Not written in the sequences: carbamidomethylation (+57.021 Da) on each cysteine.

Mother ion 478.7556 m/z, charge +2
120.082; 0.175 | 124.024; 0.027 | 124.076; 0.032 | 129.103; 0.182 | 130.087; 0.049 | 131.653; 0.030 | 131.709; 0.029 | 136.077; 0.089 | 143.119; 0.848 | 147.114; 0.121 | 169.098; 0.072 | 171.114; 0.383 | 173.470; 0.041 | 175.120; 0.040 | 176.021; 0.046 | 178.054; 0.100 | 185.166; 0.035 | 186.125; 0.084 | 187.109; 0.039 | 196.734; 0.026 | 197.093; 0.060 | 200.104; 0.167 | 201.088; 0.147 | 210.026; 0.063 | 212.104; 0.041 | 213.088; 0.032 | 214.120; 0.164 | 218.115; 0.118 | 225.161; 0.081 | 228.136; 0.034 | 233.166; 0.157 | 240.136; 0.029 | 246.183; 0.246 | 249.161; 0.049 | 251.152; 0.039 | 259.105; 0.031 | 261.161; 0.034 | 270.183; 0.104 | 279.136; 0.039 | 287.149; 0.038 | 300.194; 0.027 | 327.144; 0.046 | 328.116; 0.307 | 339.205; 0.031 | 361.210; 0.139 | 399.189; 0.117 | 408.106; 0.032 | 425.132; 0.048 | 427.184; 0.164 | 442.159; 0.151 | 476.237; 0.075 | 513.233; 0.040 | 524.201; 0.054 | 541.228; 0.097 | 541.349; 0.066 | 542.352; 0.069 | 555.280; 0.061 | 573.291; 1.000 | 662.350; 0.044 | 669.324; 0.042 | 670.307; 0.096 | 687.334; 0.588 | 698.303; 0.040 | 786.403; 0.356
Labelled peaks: {"y1-H2O": 129.103, "y1-NH3": 130.087, "a2": 143.119, "y1": 147.114, "b2": 171.114, "int(VN-CO)": 186.125, "int(NP)": 212.104, "int(PD)": 213.088, "int(VN)": 214.120, "y2": 246.183, "b3": 270.183, "y5++": 287.149, "int(PDD)": 328.116, "y3": 361.210, "int(PDDV)": 427.184, "int(NPDD)": 442.159, "y4": 476.237, "y5-H2O": 555.280, "y5": 573.291, "y6-H2O": 669.324, "y6-NH3": 670.307, "y6": 687.334, "y7": 786.403}
Proposed peptide: GLVNPDDVK, 99%
PTMs: none; Molecular formula: C41H69N11O15; Monoisotopic mass: 955.4975 Da; Intensity explained: 67%; Backbone bonds with an ion: 7 of 8; Specificity: one end was not made by the enzyme

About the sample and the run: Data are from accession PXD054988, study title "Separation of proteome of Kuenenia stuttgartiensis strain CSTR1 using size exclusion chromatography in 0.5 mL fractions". The sample originates from Candidatus Kuenenia stuttgartensis. Sample details: run type: fraction series; strain: CSTR1; material: cell extract; extract: size exclusion fraction F17 (0.5 mL); fraction: F17. Protein cleavage by trypsin. The measurements used Orbitrap Fusion as the mass spectrometer and HCD for fragmentation.